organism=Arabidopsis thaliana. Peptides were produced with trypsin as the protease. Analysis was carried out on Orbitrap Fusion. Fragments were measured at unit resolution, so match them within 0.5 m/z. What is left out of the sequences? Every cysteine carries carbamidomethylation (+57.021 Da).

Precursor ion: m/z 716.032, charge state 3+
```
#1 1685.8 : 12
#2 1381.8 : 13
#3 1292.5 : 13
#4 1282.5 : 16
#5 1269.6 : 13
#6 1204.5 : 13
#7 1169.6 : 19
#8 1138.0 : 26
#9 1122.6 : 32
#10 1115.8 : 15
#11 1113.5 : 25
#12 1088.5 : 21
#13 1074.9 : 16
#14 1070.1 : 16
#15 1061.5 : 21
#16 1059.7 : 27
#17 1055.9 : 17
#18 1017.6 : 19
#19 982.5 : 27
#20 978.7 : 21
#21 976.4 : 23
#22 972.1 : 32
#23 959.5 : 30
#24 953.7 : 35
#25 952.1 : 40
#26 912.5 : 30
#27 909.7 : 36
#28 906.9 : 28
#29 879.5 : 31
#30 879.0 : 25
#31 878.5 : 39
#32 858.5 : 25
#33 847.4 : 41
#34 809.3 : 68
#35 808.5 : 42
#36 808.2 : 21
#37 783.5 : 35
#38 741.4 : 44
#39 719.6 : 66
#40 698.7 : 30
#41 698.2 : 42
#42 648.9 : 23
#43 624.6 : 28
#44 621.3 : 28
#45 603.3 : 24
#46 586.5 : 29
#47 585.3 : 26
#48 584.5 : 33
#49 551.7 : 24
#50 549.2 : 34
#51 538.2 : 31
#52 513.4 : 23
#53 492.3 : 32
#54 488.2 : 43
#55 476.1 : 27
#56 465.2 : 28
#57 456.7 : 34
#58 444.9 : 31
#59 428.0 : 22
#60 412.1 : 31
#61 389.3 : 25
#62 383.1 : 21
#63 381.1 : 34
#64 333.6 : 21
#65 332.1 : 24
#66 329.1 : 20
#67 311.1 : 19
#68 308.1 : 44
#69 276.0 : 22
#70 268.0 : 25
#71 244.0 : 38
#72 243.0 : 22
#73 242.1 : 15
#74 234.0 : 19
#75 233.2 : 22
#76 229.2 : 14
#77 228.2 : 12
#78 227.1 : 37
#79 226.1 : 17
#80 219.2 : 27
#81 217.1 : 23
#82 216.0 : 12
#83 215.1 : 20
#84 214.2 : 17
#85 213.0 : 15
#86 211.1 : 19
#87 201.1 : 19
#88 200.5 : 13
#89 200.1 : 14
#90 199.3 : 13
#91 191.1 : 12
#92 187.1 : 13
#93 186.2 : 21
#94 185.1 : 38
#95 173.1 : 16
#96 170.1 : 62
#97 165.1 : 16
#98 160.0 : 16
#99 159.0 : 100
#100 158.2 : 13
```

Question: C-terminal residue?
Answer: Lysine, written K.

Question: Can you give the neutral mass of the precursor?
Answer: Result 2145.074 Da; calc: (m/z − 1.00728) × 3.

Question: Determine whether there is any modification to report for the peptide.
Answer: Yes. Modification list: oxidation on M13.

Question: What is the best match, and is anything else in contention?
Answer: WGFFQVINHGIPM(+15.99)DVLEK
Estimated probability: 99%

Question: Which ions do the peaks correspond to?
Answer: 159.0 is imm. W; 226.1 is b2-H2O+; 244.0 is b2+; 276.0 is y2+; 389.3 is y3+; 488.2 is y4+; 538.2 is b4+; 603.3 is y5+; 698.7 is b12++; 847.4 is y7+; 878.5 is b7+ or y15++; 952.1 is y16++; 1017.6 is y9+; 1381.8 is y12+

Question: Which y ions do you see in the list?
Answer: y2, y3, y4, y5, y7, y9, y12 and y16.

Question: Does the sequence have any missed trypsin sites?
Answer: Missed sites: 0.

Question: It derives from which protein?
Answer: 1-aminocyclopropane-1-carboxylate oxidase homolog 1 (At1g06620, Q84MB3), residues 91 to 108 (other genes whose proteins hold it: 2).

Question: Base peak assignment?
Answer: What appears at m/z 159.0 is imm. W, namely the immonium ion of tryptophan.